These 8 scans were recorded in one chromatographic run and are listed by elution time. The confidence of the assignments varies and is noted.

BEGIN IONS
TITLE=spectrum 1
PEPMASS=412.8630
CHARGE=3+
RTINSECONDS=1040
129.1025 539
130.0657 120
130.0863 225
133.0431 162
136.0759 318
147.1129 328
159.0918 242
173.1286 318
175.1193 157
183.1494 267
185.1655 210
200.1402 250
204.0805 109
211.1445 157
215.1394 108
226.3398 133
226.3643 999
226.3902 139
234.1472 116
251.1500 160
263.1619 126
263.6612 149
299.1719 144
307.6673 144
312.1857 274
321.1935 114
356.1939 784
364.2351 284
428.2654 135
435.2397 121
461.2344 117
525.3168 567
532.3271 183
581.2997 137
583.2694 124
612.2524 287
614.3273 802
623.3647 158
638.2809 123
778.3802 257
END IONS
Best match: AC(cam)NLDDIC(cam)KK
Estimated confidence: 90%
PTMs: carbamidomethylation on C2 and carbamidomethylation on C8
Bonds covered: 4 of 9
Neutral mass: 1235.567 Da
Labelled peaks: {"y1+": 147.11, "y3+": 435.24, "y6+": 778.38, "y9++": 583.27, "y1-H2O+": 129.10, "y1-NH3+": 130.09, "a2+": 204.08, "C(cam) immonium": 133.04}

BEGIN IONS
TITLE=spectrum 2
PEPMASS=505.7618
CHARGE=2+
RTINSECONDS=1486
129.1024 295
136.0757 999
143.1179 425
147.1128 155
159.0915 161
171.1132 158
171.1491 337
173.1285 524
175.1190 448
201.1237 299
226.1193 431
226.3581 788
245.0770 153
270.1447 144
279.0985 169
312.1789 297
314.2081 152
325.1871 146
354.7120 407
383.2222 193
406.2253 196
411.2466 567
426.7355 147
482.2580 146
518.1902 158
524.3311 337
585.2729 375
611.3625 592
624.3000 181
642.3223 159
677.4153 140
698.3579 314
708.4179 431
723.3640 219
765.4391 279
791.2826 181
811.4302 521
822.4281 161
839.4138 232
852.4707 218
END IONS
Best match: STVVEFSNK
Estimated confidence: 90%
PTMs: none
Bonds covered: 4 of 8
Neutral mass: 1009.509 Da
Labelled peaks: {"y1+": 147.11, "y5+": 624.30, "y6+": 723.36, "y7+": 822.43, "y1-H2O+": 129.10, "b3-H2O+": 270.14}
Likely interfering peptide: QEYDESGPSIVHR, charge 3, m/z 506.24; its peaks: y1+ 175.12, y2+ 312.18, y3+ 411.25, y4+ 524.33, y5+ 611.36, y6+ 708.42, y7+ 765.44, y8+ 852.47

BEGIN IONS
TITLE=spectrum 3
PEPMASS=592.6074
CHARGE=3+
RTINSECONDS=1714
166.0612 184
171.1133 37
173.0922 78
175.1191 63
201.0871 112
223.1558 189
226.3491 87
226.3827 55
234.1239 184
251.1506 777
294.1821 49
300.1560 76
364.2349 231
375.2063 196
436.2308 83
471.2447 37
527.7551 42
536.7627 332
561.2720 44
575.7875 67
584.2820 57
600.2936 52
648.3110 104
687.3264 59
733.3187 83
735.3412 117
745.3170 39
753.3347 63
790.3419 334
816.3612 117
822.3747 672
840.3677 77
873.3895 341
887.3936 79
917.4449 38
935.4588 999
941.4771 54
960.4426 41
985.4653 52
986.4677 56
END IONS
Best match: RPASMGSEGLGGDADPMK
Estimated confidence: 90%
PTMs: none
Bonds covered: 8 of 17
Neutral mass: 1774.800 Da
Labelled peaks: {"y3+": 375.21, "y5+": 561.27, "y7+": 733.32, "y8+": 790.34, "y10+": 960.44, "b6+": 600.29, "b7+": 687.33, "b8+": 816.36, "b9+": 873.39, "b10+": 986.47, "int. EGL": 300.16}
Likely interfering peptide: LHLSSPDNFR, charge 2, m/z 593.30; its peaks: y1+ 175.12, b2+ 251.15, b3+ 364.23, y3+ 436.23, y5+ 648.31, y6+ 735.34, y7+ 822.37, y8+ 935.46

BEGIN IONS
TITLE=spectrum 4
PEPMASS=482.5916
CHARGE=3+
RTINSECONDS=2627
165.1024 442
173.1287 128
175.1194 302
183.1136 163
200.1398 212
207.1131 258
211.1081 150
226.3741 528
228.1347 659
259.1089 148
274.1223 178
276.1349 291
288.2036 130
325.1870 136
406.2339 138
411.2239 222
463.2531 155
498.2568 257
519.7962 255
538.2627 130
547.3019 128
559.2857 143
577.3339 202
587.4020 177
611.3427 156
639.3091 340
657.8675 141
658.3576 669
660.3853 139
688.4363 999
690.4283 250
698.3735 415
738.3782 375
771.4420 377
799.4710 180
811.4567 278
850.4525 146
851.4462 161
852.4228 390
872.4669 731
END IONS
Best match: MNSLKPDLMQLR
Estimated confidence: 90%
PTMs: none
Bonds covered: 6 of 11
Neutral mass: 1444.753 Da
Labelled peaks: {"y1+": 175.12, "y2+": 288.20, "y4+": 547.30, "y5+": 660.39, "y7+": 872.47, "y11++": 657.87}

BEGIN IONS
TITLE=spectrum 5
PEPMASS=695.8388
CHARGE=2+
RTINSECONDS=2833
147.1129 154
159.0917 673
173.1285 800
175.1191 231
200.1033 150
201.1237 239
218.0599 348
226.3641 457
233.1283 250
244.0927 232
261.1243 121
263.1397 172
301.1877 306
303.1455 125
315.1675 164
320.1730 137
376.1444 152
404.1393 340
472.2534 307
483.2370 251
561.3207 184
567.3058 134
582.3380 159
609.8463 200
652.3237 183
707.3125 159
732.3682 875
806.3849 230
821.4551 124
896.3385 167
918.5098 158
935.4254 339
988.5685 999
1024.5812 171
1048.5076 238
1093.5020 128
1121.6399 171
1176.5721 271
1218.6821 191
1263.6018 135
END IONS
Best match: AGDVIEVMDATNR
Estimated confidence: 90%
PTMs: none
Bonds covered: 6 of 12
Neutral mass: 1389.663 Da
Labelled peaks: {"y1+": 175.12, "y6+": 707.31, "y7+": 806.38, "y8+": 935.43, "y9+": 1048.51, "b3+": 244.09}

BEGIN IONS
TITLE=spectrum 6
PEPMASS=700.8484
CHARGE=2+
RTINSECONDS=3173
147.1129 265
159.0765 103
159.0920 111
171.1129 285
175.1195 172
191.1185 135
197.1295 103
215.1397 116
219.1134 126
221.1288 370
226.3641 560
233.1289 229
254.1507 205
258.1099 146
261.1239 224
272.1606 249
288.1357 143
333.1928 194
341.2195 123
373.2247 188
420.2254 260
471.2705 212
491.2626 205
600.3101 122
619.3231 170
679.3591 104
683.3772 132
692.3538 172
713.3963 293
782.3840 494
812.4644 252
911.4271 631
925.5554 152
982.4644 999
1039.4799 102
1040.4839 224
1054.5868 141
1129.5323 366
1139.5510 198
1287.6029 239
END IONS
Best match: LGTFAEYQASWK
Estimated confidence: 99%
PTMs: none
Bonds covered: 10 of 11
Neutral mass: 1399.682 Da
Labelled peaks: {"y1+": 147.11, "y2+": 333.19, "y3+": 420.23, "y4+": 491.26, "y5+": 619.32, "y7+": 911.43, "y8+": 982.46, "y9+": 1129.53, "y11+": 1287.60, "b2+": 171.11, "b3+": 272.16, "b3-H2O+": 254.15, "int. GT": 159.08, "int. FA-CO": 191.12, "int. FA": 219.11, "W immonium": 159.09}

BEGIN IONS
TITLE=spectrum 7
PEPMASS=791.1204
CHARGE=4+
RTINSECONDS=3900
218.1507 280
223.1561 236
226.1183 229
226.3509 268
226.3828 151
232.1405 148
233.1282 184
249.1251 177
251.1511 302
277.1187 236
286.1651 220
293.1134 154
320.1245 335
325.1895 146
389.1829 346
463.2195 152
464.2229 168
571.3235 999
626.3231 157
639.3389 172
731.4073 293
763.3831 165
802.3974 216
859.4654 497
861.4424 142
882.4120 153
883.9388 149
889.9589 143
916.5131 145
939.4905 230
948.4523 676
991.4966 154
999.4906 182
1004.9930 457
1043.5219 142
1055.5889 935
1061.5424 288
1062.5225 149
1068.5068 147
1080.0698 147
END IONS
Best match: FEFQPHMGDMASQLC(cam)AQQPVQSELVQR
Estimated confidence: 60%
Not ruled out: none of these - 40%
Neutral mass: 3160.452 Da
Labelled peaks: {"y6+": 731.41, "y7+": 859.47, "y9+": 1055.59, "b2+": 277.12, "y13-NH3++": 763.38, "y15-NH3++": 883.94, "a2+": 249.13, "int. QPV": 325.19}

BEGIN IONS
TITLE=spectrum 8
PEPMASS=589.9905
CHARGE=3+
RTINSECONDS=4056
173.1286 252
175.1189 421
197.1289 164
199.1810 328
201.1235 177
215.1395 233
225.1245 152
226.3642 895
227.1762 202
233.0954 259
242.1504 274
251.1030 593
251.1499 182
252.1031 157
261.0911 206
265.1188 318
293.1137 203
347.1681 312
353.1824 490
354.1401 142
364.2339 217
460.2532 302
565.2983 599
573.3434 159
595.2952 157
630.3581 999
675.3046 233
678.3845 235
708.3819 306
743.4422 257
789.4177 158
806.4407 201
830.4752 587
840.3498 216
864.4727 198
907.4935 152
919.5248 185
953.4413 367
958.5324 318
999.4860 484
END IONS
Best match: ELQAPATVQSLGLLGDR
Estimated confidence: 99%
PTMs: none
Bonds covered: 7 of 16
Neutral mass: 1766.950 Da
Labelled peaks: {"y1+": 175.12, "y3+": 347.17, "y4+": 460.25, "y6+": 630.36, "y7+": 743.44, "y8+": 830.48, "y9+": 958.53, "b2-H2O+": 225.12, "b3-H2O+": 353.18, "a2+": 215.14}

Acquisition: The sample is from Homo sapiens. Conditions of this sample: strain: MCF7; material: cells; extract: pan-14-3-3 immunoprecipitation. Peptides were generated by digestion with trypsin. MS instrument: Orbitrap Exploris 480 | fragmentation: HCD.